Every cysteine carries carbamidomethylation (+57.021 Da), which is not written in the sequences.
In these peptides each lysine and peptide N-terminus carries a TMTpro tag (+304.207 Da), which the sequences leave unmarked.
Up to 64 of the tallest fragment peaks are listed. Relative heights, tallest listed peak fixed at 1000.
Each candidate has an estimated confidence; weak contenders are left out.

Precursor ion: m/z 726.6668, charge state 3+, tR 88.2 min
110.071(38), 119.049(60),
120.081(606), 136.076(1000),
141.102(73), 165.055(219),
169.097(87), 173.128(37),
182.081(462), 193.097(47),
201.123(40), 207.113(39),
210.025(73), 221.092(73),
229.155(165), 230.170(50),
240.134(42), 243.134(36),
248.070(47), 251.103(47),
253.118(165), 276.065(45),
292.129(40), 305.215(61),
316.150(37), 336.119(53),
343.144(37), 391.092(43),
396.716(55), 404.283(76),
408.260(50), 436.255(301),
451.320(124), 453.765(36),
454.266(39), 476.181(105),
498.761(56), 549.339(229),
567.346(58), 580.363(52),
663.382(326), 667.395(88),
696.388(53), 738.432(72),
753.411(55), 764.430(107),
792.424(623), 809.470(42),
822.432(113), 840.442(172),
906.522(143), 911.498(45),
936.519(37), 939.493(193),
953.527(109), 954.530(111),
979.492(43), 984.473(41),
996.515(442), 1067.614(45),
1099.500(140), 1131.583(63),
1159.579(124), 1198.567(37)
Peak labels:
ion	m/z
y1	182.08
y2	253.12
b1	436.26
b2	549.34
b3	663.38
b4	792.42
b5	939.49
b6	996.52
b7	1159.58
b6-NH3	979.49
a1	408.26
a4	764.43
a5	911.50
a7	1131.58
internal SL-CO	173.13
internal GY-CO	193.10
internal SL	201.12
internal GY	221.09
internal CS	248.07
internal YGA	292.13
internal SLD	316.15
internal DYG	336.12
internal CSLD	476.18
immonium F	120.08
immonium Y	136.08
tag ion	305.22
First choice: MINEFGYCSLDYGAAY
Match probability: 99%
PTMs: only the fixed ones; Monoisotopic mass: 2176.9770 Da; Backbone bonds with an ion: 9 of 15; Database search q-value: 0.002; Species: Mus musculus; Precursor neutral mass: 2176.979 Da; Specificity: one end was not made by the enzyme; Residues the ladder does not order: C8-A14

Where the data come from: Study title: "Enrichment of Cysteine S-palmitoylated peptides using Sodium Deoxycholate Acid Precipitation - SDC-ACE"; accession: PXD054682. The study's record names Acyrthosiphon pisum and Mus musculus. Experimental condition: material: tissue membrane protein fraction (pooled TMT mix of six tissues); tmt channels: kidney, heart, brain, liver, brown adipose tissue, white adipose tissue (2 replicates each), tissue mixture; extract: SDC-ACE enriched de-palmitoylated peptides; method: TMTpro labelling, high pH RP fractionation, Orbitrap Exploris 480, HCD; fraction: high pH fraction 04. Digestion enzyme: trypsin. The method of fragmentation was HCD.